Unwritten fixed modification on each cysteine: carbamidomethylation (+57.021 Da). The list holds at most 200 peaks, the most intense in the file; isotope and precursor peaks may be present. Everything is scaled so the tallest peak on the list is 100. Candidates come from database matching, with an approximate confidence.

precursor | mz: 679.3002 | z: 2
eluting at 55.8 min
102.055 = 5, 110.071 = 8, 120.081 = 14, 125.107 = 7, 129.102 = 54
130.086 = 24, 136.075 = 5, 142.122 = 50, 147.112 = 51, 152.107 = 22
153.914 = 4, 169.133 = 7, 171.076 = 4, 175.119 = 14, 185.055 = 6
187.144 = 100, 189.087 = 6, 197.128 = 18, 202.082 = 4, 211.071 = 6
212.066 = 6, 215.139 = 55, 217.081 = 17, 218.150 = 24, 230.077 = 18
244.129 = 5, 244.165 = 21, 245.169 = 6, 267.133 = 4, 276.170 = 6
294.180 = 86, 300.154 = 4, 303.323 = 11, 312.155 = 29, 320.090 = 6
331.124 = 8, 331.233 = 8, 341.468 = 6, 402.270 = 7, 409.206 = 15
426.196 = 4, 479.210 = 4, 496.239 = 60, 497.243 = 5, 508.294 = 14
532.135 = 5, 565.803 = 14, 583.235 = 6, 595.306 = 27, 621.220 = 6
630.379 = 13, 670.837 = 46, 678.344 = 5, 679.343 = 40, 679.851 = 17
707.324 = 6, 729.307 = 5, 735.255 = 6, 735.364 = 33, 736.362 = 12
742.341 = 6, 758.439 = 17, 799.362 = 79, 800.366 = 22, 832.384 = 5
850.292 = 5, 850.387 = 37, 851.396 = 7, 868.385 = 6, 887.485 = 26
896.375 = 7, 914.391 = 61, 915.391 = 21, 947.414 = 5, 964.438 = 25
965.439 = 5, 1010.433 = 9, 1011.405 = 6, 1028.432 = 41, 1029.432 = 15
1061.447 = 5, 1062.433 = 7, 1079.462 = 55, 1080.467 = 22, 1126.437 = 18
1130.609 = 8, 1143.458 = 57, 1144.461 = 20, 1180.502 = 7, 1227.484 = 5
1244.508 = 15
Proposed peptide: LTDNN[+0.9840]GM[+15.9949]VSDFK
Match probability: 99%
Elemental formula: C56H88N14O23S; Monoisotopic mass: 1356.5867 Da; Observed mass: 1356.586 Da
Peaks accounted for: [(147.112, "y1"), (294.180, "y2"), (409.206, "y3"), (496.239, "y4"), (595.306, "y5"), (742.341, "y6"), (799.362, "y7"), (914.391, "y8"), (1028.432, "y9"), (1143.458, "y10"), (1244.508, "y11"), (215.139, "b2"), (129.102, "y1-H2O"), (130.086, "y1-NH3"), (276.170, "y2-H2O"), (479.210, "y4-NH3"), (678.344, "y6-CH4SO"), (735.364, "y7-CH4SO"), (850.387, "y8-CH4SO"), (896.375, "y8-H2O"), (964.438, "y9-CH4SO"), (1011.405, "y9-NH3"), (1079.462, "y10-CH4SO"), (1126.437, "y10-NH3"), (1180.502, "y11-CH4SO"), (1227.484, "y11-NH3"), (197.128, "b2-H2O"), (312.155, "b3-H2O"), (426.196, "b4-H2O"), (187.144, "a2"), (189.087, "internal TD-CO"), (202.082, "internal DN-CO"), (217.081, "internal TD"), (230.077, "internal DN"), (320.090, "internal N[+0.9840]GM[+15.9949]"), (331.124, "internal TDN"), (120.081, "immonium F"), (497.243, "y4 isotope"), (736.362, "y7-CH4SO isotope"), (800.366, "y7 isotope"), (851.396, "y8-CH4SO isotope"), (915.391, "y8 isotope"), (965.439, "y9-CH4SO isotope"), (1029.432, "y9 isotope"), (1080.467, "y10-CH4SO isotope"), (1144.461, "y10 isotope")]

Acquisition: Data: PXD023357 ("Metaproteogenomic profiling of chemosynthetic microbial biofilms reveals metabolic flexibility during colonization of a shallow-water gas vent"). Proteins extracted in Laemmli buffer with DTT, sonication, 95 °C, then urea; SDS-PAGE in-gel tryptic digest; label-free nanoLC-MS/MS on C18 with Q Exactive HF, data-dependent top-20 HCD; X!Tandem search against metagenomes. Cleavage enzyme: trypsin.